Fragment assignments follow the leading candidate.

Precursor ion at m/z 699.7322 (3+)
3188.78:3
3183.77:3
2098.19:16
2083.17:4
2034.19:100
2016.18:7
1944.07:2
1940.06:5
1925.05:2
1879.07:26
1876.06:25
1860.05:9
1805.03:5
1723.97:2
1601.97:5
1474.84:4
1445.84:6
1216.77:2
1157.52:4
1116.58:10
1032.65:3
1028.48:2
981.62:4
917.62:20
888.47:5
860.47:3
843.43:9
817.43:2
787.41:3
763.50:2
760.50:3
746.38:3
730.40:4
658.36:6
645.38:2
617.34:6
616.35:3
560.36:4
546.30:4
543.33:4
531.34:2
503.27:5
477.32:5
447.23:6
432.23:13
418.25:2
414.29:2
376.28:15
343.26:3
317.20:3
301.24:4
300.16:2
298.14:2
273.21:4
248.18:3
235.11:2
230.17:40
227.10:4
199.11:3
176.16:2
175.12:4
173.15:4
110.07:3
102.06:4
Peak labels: 376.28: y1, 477.32: y2, 981.62: y4, 317.20: b1, 432.23: b2, 503.27: b3, 616.35: b4, 730.40: b5, 817.43: b6, 888.47: b7, 1116.58: b9, 560.36: y3-CH4SO, 917.62: y4-CH4SO, 1032.65: y5-CH4SO, 1216.77: y7-CH4SO, 1601.97: y11-CH4SO, 860.47: a7, 230.17: cleaved tag
Top hit: [+229.1629]-SDALNSAIDK[+229.1629]M[+15.9949]TK[+229.1629] (90%)
Modifications: a TMT 6/10/11-plex tag on the N-terminus, a TMT 6/10/11-plex tag on K10, oxidation on M11 and a TMT 6/10/11-plex tag on K13 | Chemical formula: C81[13C]12H160N19[15N]3O29S | Theoretical neutral mass: 2096.1756 Da | Precursor error: -0.4 ppm | Bonds covered: 10 of 12 | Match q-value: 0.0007 | Source protein: Catenin alpha-1 (CTNNA1, P35221) | Residues: 361-373 | Measured neutral mass: 2096.175 Da

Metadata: The material is from Homo sapiens. Conditions of this sample: strain: iPSC line with NKX2-1 GFP and SFTPC tdTomato reporters; material: iPSC-derived alveolar epithelial type 2 cells; genotype: doxycycline-inducible KRAS G12D in AAVS1; extract: whole proteome; tmt mix: doxycycline vs vehicle. The proteins underwent trypsin digestion. The spectra were recorded on Q Exactive HF-X. Charge deconvolution was applied to those fragments whose charge was readable.